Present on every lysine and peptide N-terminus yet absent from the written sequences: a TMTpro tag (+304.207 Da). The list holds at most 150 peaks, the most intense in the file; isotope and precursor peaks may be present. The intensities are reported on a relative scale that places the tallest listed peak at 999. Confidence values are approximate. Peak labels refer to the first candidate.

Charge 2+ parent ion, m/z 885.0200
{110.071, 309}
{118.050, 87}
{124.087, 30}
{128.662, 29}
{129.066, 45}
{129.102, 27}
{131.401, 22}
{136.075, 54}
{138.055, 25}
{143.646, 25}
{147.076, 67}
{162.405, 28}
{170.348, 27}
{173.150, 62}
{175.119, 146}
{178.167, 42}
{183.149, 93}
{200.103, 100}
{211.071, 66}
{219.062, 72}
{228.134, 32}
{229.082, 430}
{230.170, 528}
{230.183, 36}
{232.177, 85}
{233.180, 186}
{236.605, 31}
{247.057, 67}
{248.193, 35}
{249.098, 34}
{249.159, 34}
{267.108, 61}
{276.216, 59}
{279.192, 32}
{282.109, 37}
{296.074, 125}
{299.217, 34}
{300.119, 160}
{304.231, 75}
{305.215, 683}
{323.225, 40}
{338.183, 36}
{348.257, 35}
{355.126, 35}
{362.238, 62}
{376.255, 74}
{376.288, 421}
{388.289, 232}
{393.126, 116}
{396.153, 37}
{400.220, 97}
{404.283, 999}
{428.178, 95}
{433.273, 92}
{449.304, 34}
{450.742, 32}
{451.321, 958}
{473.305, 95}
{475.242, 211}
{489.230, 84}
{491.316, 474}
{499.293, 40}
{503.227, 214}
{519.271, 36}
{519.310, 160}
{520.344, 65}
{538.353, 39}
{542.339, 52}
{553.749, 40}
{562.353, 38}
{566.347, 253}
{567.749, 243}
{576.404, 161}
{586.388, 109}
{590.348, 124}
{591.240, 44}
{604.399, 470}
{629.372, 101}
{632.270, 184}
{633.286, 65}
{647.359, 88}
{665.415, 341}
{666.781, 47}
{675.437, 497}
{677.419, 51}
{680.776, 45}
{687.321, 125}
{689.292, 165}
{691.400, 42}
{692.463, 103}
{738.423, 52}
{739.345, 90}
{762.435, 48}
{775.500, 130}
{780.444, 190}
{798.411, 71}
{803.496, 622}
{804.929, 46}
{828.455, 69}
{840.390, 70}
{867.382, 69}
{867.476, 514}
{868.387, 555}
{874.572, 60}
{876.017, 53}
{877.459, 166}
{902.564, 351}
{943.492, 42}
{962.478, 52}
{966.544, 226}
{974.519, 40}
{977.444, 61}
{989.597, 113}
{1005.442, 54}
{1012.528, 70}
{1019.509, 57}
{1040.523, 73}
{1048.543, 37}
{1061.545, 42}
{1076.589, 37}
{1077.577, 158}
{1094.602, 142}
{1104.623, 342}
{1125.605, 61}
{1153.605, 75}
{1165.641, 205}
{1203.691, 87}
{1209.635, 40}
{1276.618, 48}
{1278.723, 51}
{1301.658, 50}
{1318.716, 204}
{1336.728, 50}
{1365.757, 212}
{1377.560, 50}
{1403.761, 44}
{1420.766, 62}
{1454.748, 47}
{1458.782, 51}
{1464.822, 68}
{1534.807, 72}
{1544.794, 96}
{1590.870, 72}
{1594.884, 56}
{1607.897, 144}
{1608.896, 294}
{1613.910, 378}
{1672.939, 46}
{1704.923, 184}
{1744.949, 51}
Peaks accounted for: 451.32 [y1]; 566.35 [y2]; 665.42 [y3]; 780.44 [y4]; 867.48 [y5]; 966.54 [y6]; 1094.60 [y7]; 1165.64 [y8]; 1278.72 [y9]; 1365.76 [y10]; 404.28 [b1]; 491.32 [b2]; 604.40 [b3]; 675.44 [b4]; 803.50 [b5]; 902.56 [b6]; 989.60 [b7]; 1104.62 [b8]; 1203.69 [b9]; 1318.72 [b10]; 762.44 [y4-18]; 1076.59 [y7-18]; 1077.58 [y7-17]; 473.31 [b2-18]; 586.39 [b3-18]; 376.29 [a1]; 576.40 [a3]; 775.50 [a5]; 874.57 [a6]; 876.02 [precursor-18(2+)]; 200.10 [int(AQ)]; 228.13 [int(QV)]; 400.22 [int(SLAQ)]; 305.22 [tag ion]
Assignment: VSLAQVSDVDK
Probability: 0.99
Alternatives: none close
Modifications: only the fixed ones
Elemental formula: C65[13C]14H135N15[15N]4O25
Calculated monoisotopic mass: 1768.0228 Da
Intensity explained: 48%
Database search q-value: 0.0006
Source protein: Cytosolic 10-formyltetrahydrofolate dehydrogenase (Aldh1l1, Q8R0Y6)
Position in protein: 453-463
Organism: Mus musculus
Precursor neutral mass: 1768.025 Da
Order taken from the database: none

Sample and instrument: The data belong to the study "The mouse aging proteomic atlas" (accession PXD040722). The sample was obtained from Mus musculus. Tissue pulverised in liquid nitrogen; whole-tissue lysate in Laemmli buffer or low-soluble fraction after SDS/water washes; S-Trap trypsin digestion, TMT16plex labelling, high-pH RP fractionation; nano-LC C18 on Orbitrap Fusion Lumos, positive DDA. Conditions of this sample: strain: C57BL/6J; genotype: wild type; mixed in run: ages 6, 15, 24 and 30 months. The enzyme used for digestion was trypsin. The data come from Orbitrap Fusion Lumos.